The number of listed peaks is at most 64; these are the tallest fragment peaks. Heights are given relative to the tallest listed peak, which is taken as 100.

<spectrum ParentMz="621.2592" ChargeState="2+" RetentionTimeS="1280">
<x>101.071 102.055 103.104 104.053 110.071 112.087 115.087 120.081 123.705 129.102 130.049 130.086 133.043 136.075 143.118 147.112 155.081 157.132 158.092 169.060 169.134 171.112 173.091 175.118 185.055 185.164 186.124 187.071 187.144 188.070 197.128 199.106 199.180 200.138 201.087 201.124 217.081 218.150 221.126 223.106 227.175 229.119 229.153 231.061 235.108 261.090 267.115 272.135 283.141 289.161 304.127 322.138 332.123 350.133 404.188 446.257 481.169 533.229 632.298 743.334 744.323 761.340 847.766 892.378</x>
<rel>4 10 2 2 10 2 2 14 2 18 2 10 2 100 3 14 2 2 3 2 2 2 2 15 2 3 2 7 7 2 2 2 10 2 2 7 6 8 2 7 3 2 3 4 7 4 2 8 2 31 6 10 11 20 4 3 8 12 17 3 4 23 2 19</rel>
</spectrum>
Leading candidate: (ac)-GSYMEVEDNR
Certainty: secure, 99%
Could also be: none
Chemical formula: C50H76N14O21S | Theoretical neutral mass: 1240.5030 Da | Precursor mass error: +0.7 ppm | Cleavages seen: 8 of 9 | Source protein: Aquaporin-4 (AQP4, P55087) | Position in protein: 275-284 | Observed mass: 1240.504 Da
Assigned peaks: 175.118 is y1+; 289.161 is y2+; 404.188 is y3+; 533.229 is y4+; 632.298 is y5+; 761.340 is y6+; 892.378 is y7+; 187.071 is b2+; 350.133 is b3+; 481.169 is b4+; 158.092 is y1-NH3+; 272.135 is y2-NH3+; 743.334 is y6-H2O+; 169.060 is b2-H2O+; 332.123 is b3-H2O+; 322.138 is a3+; 201.124 is internal EV-CO; 229.119 is internal EV; 261.090 is internal ME; 102.055 is imm E; 104.053 is imm M; 112.087 is imm R-NH3; 136.075 is imm Y

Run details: The sample was sourced from Homo sapiens. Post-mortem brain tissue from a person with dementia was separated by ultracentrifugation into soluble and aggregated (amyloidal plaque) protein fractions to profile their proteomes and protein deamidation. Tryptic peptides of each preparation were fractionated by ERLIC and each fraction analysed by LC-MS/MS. Proteolytic enzyme: trypsin. Fragmentation = HCD.